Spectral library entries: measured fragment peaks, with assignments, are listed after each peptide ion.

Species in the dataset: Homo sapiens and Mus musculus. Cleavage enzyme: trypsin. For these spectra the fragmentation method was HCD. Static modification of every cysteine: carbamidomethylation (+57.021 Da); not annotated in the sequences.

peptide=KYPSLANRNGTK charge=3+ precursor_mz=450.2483
127.087 101
129.102 778 y1-H2O+
130.086 116 y1-NH3+
136.076 999 Imm-Y
143.118 93
143.956 75
145.097 218
147.113 352 y1+
155.082 230
157.134 93
158.090 100
173.092 139
175.119 135
183.078 81
185.092 125 int PS
201.122 79 int SL
217.080 121
226.120 83
236.138 95
247.143 186
247.384 85
249.161 209
265.154 95
292.166 81 b2+
354.920 84
359.192 103
374.693 86
383.211 120
400.206 164
406.202 110
438.895 88
480.769 124 y9++
487.261 120
495.720 82
529.288 668 y10++
544.273 97
610.819 126 y11++
631.285 88
689.373 114 y6+
760.409 168 y7+
944.127 86
960.516 173 y9+
Assignment confidence: firm, 99%

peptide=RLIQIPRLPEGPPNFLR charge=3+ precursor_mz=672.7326
110.071 218
112.087 39 Imm-R-NH3
115.087 38
119.050 38
120.081 644 Imm-F
120.091 49
129.102 123
136.076 655
141.102 41
143.118 58
147.113 115
155.118 47
157.109 46 y1-H2O+
157.134 45
158.092 48 y1-NH3+
171.113 59
173.128 82
175.119 253 y1+
183.112 42
187.144 38
199.181 43
200.139 79
201.123 56
228.134 55
233.091 38
233.165 74
239.114 173
249.124 94
277.119 68
278.113 148
346.175 45
353.156 51
396.692 35
407.166 88
439.290 47 b7++
440.191 41
458.714 47
469.257 43
493.220 45
511.222 147
513.774 57 y9++
515.237 37
516.237 39
533.294 42
546.280 51
572.274 54
579.299 37
595.231 550
606.307 38
608.878 87 b10++
624.312 201
624.423 50 b5+
637.393 85 b11++
644.335 66
663.357 40
664.358 63
666.353 41
667.058 206 precursor-NH3+++
667.722 103
724.273 512
725.264 185
735.350 58
742.409 37
748.347 97
753.352 519
791.447 61
791.962 58
792.383 51
800.437 95 y7+
814.455 53
817.419 37
829.420 38
832.404 41
845.417 58
864.991 70 b15++
871.340 999
879.396 86
881.603 53
901.956 49
902.431 50
907.525 51
909.445 57
916.415 197
918.445 45
921.534 54 b16++
923.423 80
930.531 90 y16++
937.508 77
979.057 67
979.582 58
984.420 187
985.443 123
1013.452 105
1026.549 95 y9+
1030.453 406
1032.471 86
1039.497 43
1098.473 109
1126.543 56
1143.544 79
Assignment confidence: firm, 99%

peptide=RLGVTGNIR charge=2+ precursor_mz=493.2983
110.071 77
112.087 102 Imm-R-NH3
120.080 74
126.401 50
127.086 53
129.102 387
130.086 163
136.076 301
141.066 114
141.740 47
144.041 54
147.112 469
157.108 106 y1-H2O+
158.092 116 y1-NH3+
159.076 203
175.118 422 y1+
181.097 95
183.150 57
187.071 202
199.105 48
199.180 231
209.093 71
213.088 79
217.081 122
225.171 118
226.156 54
227.176 62
230.077 59
235.146 89
244.166 200
246.154 56
251.102 52
257.189 53
260.196 379
371.714 115
402.239 97 y3+
442.268 83
451.141 67
457.737 94
471.286 176
472.195 58
477.690 59
484.701 90
484.786 999 precursor-NH3++
515.252 202
527.327 75 b5+
574.296 71
584.347 74 b6+
596.785 152
600.334 70
665.169 114
689.312 76
698.394 417 b7+
708.206 70
716.404 224 y7+
726.200 157
742.425 259
743.410 79
760.360 355
783.487 242 a8+
811.478 142 b8+
812.467 73 y8-NH3+
829.491 367 y8+
839.466 74
914.473 60
926.536 172
Assignment confidence: firm, 98%

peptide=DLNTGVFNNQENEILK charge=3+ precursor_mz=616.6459
110.071 217
120.081 742 Imm-F
129.102 747 y1-H2O+
130.086 279 y1-NH3+
136.075 397
141.102 67
143.118 59
147.113 565 y1+
157.133 66
159.076 73
159.092 106
169.097 56
173.128 78
175.119 72
183.113 86
185.165 65
187.144 55 y3++
188.103 46
189.069 65
197.129 55
198.086 54
201.123 999 a2+
213.087 46
215.139 63
216.097 151
228.134 64
229.093 47
229.117 238 b2+
230.150 115
233.164 64
240.135 82 int TGV-H2O
242.150 50
243.135 57
244.092 60
244.166 71
248.158 51
258.145 74 int TGV
260.197 225 y2+
262.117 49
272.173 58
273.121 68 int NTG
301.188 90
343.162 82 b3+
372.189 57 int NTGV
373.137 50 int ENE
373.282 57 y3+
501.239 63 b5+
562.298 54
572.296 54
574.796 48
582.294 65 b6-H2O+
582.806 151
583.308 182
583.810 328
600.283 55
607.794 48
618.847 58
644.301 75
658.320 99
659.315 107
699.459 52
727.399 53 y6-H2O+
729.356 70 b7-H2O+
745.411 230 y6+
770.489 53
782.401 55
788.406 59
793.399 48
796.941 61
800.390 47
806.440 50
810.397 48 y14++
821.369 47
822.377 79
823.394 155
824.385 71
828.413 77
831.421 46
842.434 70
849.127 56
849.784 53
853.481 49
856.442 59 y7-NH3+
873.453 69 y7+
907.477 72
925.823 52
935.463 96
937.476 143
957.463 127
970.482 76 y8-NH3+
987.501 135 y8+
1005.502 65
1012.492 50
1063.497 52
1067.518 70
1070.524 77
1084.504 103
1101.546 62 y9+
1120.522 77
1248.619 90 y10+
Assignment confidence: good, 90%

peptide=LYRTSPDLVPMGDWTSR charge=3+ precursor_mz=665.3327
110.071 43
112.087 12 Imm-R-NH3
115.087 17
120.081 85
129.066 13
129.102 72
130.065 12
130.086 31
136.075 68 Imm-Y
147.077 34
147.113 37
153.102 91
159.092 26 Imm-W
161.092 14
173.129 13
175.072 35
175.119 63 y1+
183.112 13
183.149 24
185.165 13
187.108 28
197.128 15 int VP
201.106 135
201.124 28
203.066 16
211.144 20
213.087 18 int PD
229.096 51
233.164 13
251.101 14
256.092 16
261.157 22
276.166 15
286.123 14 int PMG
326.171 17 int PDL
363.201 19 y3+
377.214 21
388.196 17
401.150 26 int PMGD
417.209 67 b7++
429.249 15
439.738 21
440.238 21
459.755 59
473.753 45 b8++
475.212 480 y8++
509.289 11
522.268 15
523.283 17 b9++
524.282 46
549.277 142 y4+
581.293 15 y10++
583.245 20
590.279 16
610.305 11
621.331 30 b5+
625.331 59
653.322 13
668.336 21
676.343 25
678.332 13
694.337 17
696.328 71
712.362 222
720.336 27
721.325 365 y6+
735.388 17
748.377 14
750.871 15
751.875 18
761.422 18
793.375 17
811.430 63
819.438 12
833.415 635 b7+
852.366 263 y7+
858.437 17
865.424 15
882.415 12
906.463 37
918.506 15 a8+
926.457 32
927.443 12
931.419 31
932.487 44
933.464 16
946.499 588 b8+
949.418 999 y8+
952.456 12
977.495 20
987.498 13
1013.491 36
1017.572 240 a9+
1045.566 361 b9+
1048.501 15
1084.519 26
1086.525 13
1179.560 42
1181.599 12
1294.654 16
Assignment confidence: firm, 99%